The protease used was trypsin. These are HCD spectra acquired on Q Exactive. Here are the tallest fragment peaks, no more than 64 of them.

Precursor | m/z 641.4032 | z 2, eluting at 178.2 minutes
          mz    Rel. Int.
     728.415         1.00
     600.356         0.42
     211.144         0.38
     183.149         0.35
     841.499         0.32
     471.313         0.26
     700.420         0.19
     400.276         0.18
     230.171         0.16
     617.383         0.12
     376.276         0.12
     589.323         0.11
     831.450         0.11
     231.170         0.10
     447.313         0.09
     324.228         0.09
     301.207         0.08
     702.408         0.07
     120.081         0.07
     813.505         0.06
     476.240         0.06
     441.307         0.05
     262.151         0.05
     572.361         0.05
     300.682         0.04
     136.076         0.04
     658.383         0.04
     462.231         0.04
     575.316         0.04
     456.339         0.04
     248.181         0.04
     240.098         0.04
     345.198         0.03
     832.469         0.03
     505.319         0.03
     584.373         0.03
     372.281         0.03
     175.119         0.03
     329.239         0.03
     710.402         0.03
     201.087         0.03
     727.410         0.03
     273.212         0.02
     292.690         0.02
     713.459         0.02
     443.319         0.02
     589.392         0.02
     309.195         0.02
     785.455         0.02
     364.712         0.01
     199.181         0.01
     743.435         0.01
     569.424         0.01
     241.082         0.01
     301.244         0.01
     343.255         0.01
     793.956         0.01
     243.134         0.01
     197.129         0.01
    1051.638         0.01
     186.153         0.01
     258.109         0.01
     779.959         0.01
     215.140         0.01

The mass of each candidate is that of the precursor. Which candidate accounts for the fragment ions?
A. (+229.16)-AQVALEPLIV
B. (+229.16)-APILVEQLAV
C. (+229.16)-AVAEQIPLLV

The answer is C. Matches (b and y ions) = 5 for A, 2 for B and 9 for C.

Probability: 0.99
Ion assignments: 183.149 is internal IP-CO; 201.087 is internal AE; 211.144 is internal IP; 230.171 is whole tag; 231.170 is y_2; 240.098 is internal EQ-H2O; 258.109 is internal EQ; 273.212 is a_1; 301.207 is b_1; 324.228 is internal IPL; 372.281 is a_2; 400.276 is b_2; 441.307 is y_4; 443.319 is a_3; 471.313 is b_3; 572.361 is a_4; 600.356 is b_4; 700.420 is a_5; 710.402 is b_5-H2O; 728.415 is b_5; 813.505 is a_6; 841.499 is b_6; 1051.638 is b_8